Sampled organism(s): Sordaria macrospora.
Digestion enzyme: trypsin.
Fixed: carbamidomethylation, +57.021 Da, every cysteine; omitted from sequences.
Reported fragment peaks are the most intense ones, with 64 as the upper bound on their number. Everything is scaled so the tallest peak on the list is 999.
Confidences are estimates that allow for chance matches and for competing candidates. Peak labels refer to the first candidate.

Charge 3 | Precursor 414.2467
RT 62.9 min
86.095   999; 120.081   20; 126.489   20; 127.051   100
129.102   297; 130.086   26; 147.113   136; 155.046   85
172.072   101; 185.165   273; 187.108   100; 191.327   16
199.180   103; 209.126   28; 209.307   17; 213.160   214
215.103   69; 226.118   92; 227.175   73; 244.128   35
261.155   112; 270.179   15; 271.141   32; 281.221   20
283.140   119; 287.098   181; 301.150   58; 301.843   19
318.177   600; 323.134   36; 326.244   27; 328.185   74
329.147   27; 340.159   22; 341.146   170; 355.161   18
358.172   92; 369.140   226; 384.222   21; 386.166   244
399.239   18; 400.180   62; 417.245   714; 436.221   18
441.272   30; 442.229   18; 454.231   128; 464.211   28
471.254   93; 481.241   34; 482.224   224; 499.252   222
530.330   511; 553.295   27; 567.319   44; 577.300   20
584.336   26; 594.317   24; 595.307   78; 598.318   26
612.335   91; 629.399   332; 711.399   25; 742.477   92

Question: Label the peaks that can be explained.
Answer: imm(L/I) = 86.095 | y4 = 417.245 | y3 = 318.177 | y5 = 530.330 | y6 = 629.399 | y1-H2O = 129.102 | internal-VI-CO = 185.165 | b4 = 386.166 | b4-NH3 = 369.140 | b5-NH3 = 482.224 | b5 = 499.252 | internal-VI = 213.160 | b3 = 287.098 | y1 = 147.113 | y2 = 261.155 | internal-II-CO = 199.180 | b2 = 172.072 | internal-DV-CO = 187.108 | a5 = 471.254 | y7 = 742.477 | a4 = 358.172 | b6 = 612.335 | b2-NH3 = 155.046 | b6-NH3 = 595.307 | internal-DVI = 328.185 | internal-II = 227.175 | internal-DV = 215.103 | y3-NH3 = 301.150 | y2-NH3 = 244.128 | b5-H2O = 481.241 | internal-VGN = 271.141 | internal-DVII = 441.272 | y4(2+) = 209.126 | internal-VII = 326.244 | internal-NDV = 329.147 | y1-NH3 = 130.086 | a6 = 584.336 | b7 = 711.399 | internal-LVGN = 384.222 | internal-NDVI = 442.229 | internal-LVG = 270.179

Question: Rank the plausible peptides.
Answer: GNDVIIVLVGNK
Conf.: confident, 99%

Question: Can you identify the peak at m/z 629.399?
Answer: The ion observed at m/z 629.399 is y6. It represents the last 6 residues (VLVGNK), charge 1+.

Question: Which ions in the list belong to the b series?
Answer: b2, b3, b4, b5, b6 and b7.

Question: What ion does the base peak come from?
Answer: The signal at m/z 86.095 corresponds to imm(L/I), namely the immonium ion of leucine or isoleucine.